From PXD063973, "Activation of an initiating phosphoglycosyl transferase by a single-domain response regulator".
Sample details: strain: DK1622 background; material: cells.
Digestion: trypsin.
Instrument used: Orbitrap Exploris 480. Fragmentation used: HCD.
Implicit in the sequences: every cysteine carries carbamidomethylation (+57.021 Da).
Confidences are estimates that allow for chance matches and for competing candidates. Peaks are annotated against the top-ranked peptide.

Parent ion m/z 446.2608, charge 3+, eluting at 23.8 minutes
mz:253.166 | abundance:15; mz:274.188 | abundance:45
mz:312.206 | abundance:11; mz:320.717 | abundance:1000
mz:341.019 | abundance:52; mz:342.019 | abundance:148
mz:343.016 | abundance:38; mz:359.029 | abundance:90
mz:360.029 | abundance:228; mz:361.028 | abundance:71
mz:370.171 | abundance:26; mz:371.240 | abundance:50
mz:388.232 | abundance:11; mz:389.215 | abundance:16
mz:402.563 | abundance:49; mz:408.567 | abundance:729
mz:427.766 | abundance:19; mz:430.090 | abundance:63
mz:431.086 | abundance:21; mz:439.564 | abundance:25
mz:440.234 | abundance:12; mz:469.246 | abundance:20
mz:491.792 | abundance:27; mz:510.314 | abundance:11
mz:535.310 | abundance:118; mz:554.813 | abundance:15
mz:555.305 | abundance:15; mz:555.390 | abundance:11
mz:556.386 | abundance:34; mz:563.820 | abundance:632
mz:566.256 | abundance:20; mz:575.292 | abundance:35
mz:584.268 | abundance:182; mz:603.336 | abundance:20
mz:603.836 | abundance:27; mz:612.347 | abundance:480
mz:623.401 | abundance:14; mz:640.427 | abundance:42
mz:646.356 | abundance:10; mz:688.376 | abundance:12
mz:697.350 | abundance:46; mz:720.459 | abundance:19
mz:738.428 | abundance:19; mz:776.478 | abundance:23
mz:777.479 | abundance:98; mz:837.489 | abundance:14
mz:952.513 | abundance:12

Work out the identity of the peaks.
y2+ +VR at 274.19; y3+ +P at 371.24; y5+ +IR at 640.43; y5++ at 320.72; y7++ +VD at 427.77; y8++ +Q at 491.79; y9++ +S at 535.31; y10++ +G at 563.82; y11++ +P at 612.35; y11+++ at 408.57; b7+ at 697.35; y4-NH3+ at 510.31; y5-NH3+ at 623.40; y5-NH3++ at 312.21; y6-NH3+ at 738.43; y7-NH3+ at 837.49; y10-H2O++ at 554.81; y10-NH3++ at 555.31; y11-H2O++ at 603.34; y11-NH3++ at 603.84; int PGSQ at 370.17; int PGSQVD at 584.27

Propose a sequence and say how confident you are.
LPGSQVDIRPVR - near certain, 99%